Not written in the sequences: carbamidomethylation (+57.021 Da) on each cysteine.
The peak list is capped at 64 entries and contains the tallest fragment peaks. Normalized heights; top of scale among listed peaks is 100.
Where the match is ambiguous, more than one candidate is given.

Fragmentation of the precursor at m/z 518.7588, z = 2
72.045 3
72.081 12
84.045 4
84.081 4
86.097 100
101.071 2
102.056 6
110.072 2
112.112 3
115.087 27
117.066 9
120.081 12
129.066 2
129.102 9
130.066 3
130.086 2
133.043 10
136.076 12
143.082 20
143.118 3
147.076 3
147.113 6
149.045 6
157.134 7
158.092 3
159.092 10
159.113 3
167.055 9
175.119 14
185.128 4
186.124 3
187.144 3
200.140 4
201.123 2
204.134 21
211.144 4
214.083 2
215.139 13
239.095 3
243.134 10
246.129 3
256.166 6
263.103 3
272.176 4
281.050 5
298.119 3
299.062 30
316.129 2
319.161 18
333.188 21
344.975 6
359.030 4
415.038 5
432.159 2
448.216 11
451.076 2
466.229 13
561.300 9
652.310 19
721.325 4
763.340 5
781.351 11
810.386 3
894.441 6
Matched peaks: none made
Best hit: unassigned
Neutral mass: 1035.503 Da

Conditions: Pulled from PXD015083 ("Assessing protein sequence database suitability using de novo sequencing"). Experimental condition: organism: Leucoraja erinacea (little skate); material: ampullae of Lorenzini hydrogel; extract: tryptic digest, MCX solid phase extraction. Protein cleavage by trypsin. The technique used to fragment the peptides was HCD.